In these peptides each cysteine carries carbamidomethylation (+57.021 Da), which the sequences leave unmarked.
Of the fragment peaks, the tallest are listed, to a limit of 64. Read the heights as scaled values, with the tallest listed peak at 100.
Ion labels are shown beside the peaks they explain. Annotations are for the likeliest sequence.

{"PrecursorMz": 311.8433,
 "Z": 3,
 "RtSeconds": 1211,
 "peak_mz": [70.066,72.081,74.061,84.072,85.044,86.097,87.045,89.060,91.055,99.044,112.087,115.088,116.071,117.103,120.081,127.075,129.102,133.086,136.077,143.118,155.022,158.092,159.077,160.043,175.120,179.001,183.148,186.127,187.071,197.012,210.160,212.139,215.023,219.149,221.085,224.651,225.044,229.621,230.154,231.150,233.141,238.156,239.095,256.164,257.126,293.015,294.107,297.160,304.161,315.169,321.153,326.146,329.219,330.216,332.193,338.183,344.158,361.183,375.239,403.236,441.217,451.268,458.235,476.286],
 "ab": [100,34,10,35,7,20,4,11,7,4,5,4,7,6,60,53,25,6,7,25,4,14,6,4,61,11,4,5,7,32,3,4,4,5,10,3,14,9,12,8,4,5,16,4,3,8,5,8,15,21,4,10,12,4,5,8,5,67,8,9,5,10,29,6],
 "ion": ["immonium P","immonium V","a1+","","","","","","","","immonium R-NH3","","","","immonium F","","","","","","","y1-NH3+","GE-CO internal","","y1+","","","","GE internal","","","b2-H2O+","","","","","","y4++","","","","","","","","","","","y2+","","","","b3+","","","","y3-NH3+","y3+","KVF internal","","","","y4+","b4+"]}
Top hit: TKVFPGER
Conf.: secure
Could also be: n/a
Modifications: none
Elemental formula: C42H68N12O12
Calculated mass: 932.5080 Da
Precursor error: +0.1 ppm
Matched intensity: 49%
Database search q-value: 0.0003
From protein: Synaptic vesicle glycoprotein 2A (Sv2a, Q9JIS5)
Protein positions: 484-491
Protein's organism: Mus musculus
Observed mass: 932.508 Da
Stretches of unproven order: T1-V3

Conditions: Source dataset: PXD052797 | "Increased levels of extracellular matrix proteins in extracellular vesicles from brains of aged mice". The sample was obtained from Mus musculus. Sample details: strain: C57BL/6J; material: brain extracellular vesicles. The enzyme used for digestion was trypsin. Data were collected on Q Exactive HF.